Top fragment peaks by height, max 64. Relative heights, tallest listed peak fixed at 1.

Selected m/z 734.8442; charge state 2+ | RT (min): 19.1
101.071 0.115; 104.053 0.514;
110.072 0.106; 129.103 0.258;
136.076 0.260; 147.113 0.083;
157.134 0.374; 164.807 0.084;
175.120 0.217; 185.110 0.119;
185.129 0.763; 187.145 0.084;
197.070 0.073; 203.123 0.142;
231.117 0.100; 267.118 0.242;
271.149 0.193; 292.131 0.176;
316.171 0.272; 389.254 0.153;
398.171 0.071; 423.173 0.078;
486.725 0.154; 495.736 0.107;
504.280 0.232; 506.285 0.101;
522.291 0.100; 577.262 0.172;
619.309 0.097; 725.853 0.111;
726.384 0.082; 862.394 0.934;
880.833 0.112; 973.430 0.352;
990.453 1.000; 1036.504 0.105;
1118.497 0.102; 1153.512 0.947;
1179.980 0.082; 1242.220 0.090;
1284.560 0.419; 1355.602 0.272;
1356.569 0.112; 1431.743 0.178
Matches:
#1 IAMYQENDDLTR	firm
Modifications: none
Calculated mass: 1467.6664 Da
Precursor error: +5.1 ppm
Explained intensity: 74%
Bonds covered: 9 of 11
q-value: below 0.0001
Taxon: Acididesulfobacillus acetoxydans
Stretches of unproven order: E6-N7, L10-T11
Annotation: 175.120 [y1]; 389.254 [y3]; 504.280 [y4]; 619.309 [y5]; 862.394 [y7]; 990.453 [y8]; 495.736 [y8(2+)]; 1153.512 [y9]; 577.262 [y9(2+)]; 1284.560 [y10]; 1355.602 [y11]; 185.129 [b2]; 316.171 [b3]; 973.430 [y8-NH3]; 486.725 [y8-H2O(2+)]; 157.134 [a2]; 292.131 [int. YQ]; 423.173 [int. MYQ]; 101.071 [imm Q]; 104.053 [imm M]; 136.076 [imm Y]

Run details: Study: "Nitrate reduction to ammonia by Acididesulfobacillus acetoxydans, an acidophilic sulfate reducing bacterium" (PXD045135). The material is from Acididesulfobacillus acetoxydans. Peptides were generated by digestion with trypsin. Instrument used: Orbitrap Exploris 480. Fragmentation used: HCD.